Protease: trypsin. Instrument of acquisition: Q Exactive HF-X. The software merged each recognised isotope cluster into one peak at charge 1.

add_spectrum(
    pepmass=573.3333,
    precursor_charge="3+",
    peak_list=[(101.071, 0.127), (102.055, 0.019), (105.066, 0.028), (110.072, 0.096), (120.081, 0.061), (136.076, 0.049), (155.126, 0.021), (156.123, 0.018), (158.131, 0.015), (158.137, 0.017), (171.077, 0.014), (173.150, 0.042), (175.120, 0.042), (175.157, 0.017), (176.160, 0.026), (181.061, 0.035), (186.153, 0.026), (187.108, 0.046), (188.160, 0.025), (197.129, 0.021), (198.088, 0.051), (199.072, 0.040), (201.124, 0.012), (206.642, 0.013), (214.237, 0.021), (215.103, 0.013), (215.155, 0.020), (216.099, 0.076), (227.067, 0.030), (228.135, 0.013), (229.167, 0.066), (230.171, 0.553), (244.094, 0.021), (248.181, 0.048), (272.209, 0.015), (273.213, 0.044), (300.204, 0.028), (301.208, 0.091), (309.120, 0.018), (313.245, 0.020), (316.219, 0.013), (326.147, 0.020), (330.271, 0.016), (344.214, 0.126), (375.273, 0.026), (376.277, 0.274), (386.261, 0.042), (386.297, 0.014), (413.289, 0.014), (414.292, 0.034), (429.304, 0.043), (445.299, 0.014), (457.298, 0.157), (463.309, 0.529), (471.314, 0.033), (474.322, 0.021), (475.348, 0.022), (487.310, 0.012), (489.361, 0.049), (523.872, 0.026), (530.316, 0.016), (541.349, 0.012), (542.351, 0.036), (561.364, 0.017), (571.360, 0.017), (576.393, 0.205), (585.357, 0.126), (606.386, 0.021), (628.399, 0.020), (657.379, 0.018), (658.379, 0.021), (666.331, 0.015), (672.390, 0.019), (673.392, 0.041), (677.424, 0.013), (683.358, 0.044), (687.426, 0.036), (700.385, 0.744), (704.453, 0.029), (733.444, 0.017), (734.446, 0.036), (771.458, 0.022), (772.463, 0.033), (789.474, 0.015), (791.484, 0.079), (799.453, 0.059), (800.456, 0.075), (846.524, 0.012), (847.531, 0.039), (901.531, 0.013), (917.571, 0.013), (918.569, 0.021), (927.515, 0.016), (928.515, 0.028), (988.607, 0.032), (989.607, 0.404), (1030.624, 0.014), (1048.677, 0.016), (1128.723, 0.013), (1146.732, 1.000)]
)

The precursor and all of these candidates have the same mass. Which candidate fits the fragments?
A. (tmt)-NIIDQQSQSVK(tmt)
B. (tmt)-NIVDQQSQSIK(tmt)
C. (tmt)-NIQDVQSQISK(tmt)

It is C, (tmt)-NIQDVQSQISK(tmt). Ion types: b and y; matched: 4 for A, 9 for B and 11 for C.

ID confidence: confident
Assignments:
m/z 101.071: immonium Q
m/z 230.171: tag ion
m/z 316.219: a1
m/z 344.214: b1
m/z 376.277: y1
m/z 429.304: a2
m/z 445.299: y2-18
m/z 457.298: b2
m/z 463.309: y2
m/z 576.393: y3
m/z 585.357: b3
m/z 672.390: a4
m/z 683.358: b4-17
m/z 687.426: y4-17
m/z 700.385: b4
m/z 704.453: y4
m/z 771.458: a5
m/z 791.484: y5
m/z 799.453: b5
m/z 901.531: y6-18
m/z 927.515: b6